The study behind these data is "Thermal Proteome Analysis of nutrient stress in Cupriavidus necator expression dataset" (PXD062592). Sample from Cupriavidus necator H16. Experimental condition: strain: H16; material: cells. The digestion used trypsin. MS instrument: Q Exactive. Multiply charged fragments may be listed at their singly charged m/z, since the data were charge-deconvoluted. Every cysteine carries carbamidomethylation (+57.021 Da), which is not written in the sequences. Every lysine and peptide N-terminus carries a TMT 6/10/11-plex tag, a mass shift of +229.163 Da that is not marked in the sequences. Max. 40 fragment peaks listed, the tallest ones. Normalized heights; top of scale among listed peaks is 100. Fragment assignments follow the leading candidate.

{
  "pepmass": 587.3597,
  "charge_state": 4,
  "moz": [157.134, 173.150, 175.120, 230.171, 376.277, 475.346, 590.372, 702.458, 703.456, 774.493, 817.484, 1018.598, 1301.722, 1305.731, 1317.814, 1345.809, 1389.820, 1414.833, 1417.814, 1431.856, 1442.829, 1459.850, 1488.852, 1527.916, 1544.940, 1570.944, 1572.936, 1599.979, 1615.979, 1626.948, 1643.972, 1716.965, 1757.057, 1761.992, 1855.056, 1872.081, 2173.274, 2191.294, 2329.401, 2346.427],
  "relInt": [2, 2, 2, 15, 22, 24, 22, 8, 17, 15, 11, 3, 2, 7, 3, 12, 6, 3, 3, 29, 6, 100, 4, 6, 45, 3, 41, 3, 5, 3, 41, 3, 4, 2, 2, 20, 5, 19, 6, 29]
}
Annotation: {"y1": 376.277, "y2": 475.346, "y3": 590.372, "y4": 703.456, "y5": 774.493, "b2": 702.458, "b3": 817.484, "b6": 1345.809, "b7": 1459.850, "b8": 1572.936, "b9": 1643.972, "b10": 1757.057, "b11": 1872.081, "b7-NH3": 1442.829, "b9-NH3": 1626.948, "b11-NH3": 1855.056, "a6": 1317.814, "a7": 1431.856, "a8": 1544.940, "a9": 1615.979, "prec": 2346.427, "intact tag": 230.171}
Interpretation: KDDKGNNIALDVK (prob. 0.99)
Chemical formula: C92[13C]16H184N22[15N]4O30
Intensity explained: 85%
Bond coverage: 9 of 12
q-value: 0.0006
Observed mass: 2345.410 Da